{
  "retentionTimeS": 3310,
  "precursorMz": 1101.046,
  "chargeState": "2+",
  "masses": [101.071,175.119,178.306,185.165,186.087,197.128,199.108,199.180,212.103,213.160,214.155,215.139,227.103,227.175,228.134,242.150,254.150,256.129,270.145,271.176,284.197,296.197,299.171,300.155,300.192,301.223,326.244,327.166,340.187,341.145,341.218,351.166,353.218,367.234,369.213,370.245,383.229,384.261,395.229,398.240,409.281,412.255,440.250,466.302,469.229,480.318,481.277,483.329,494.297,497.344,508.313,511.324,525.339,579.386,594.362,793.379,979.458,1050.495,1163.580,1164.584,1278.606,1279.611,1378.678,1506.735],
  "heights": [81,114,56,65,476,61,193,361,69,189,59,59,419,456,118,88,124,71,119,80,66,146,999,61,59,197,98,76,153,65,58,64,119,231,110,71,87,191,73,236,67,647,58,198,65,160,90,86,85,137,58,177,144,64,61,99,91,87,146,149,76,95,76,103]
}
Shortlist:
#1 INPELEGAVDLAWSAGSNTTR 0.90
Modified residues: none
Calculated monoisotopic mass: 2200.0760 Da
Share of listed intensity explained: 10%
Backbone bonds with an ion: 7 of 20
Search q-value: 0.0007
Protein: Voltage-dependent anion-selective channel protein 3 (O3P69_020226, A0AAW0TLF0)
Location: 197-217
Protein's organism: Scylla paramamosain
Residues the ladder does not order: I1-N2, P3-V9, S14-T20
Fragment annotation: [(175.119, "y1"), (228.134, "b2"), (793.379, "y8"), (979.458, "y9"), (1050.495, "y10"), (1163.580, "y11"), (1164.584, "y11 iso1"), (1278.606, "y12"), (1279.611, "y12 iso1")]

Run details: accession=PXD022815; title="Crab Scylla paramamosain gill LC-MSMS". The analysed material came from Scylla paramamosain. Protein cleavage by trypsin. The peptide ions were fragmented by HCD; the mass spectrometer was Orbitrap Fusion Lumos.